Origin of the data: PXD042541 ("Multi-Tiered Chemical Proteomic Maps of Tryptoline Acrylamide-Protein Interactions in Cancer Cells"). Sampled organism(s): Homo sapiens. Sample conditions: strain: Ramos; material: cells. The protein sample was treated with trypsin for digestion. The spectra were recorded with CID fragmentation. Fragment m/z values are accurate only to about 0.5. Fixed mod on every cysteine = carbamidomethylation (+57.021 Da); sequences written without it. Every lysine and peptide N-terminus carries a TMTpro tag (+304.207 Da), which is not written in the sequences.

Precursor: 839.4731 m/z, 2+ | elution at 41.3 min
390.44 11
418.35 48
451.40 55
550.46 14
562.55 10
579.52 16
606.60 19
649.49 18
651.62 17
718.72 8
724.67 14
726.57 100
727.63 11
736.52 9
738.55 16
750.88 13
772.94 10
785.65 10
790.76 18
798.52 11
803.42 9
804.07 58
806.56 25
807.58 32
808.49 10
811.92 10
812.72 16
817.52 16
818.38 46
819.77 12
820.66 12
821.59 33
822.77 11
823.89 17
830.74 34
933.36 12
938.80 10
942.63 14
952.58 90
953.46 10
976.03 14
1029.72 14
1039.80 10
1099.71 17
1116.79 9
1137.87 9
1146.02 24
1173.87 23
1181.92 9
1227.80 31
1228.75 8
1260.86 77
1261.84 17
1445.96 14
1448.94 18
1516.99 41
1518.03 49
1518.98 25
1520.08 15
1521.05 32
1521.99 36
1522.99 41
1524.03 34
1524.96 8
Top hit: ISGSSTDFQK, 0.99
Modifications: only the fixed ones; Precursor error: +5.1 ppm; Backbone bonds with an ion: 7 of 9; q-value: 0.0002; Organism: Homo sapiens; Neutral mass: 1676.932 Da; Order not shown by the fragments: S2-G3, T6-D7
What each peak is:
a1	390.44
b1	418.35
y1	451.40
b3	562.55
y2	579.52
b4	649.49
y3	726.57
y3 isotope	727.63
b5	736.52
prec-H2O^2	830.74
y5	942.63
b7	952.58
b7 isotope	953.46
y6	1029.72
b8	1099.71
y7	1116.79
b9	1227.80
b9 isotope	1228.75
y9	1260.86
y9 isotope	1261.84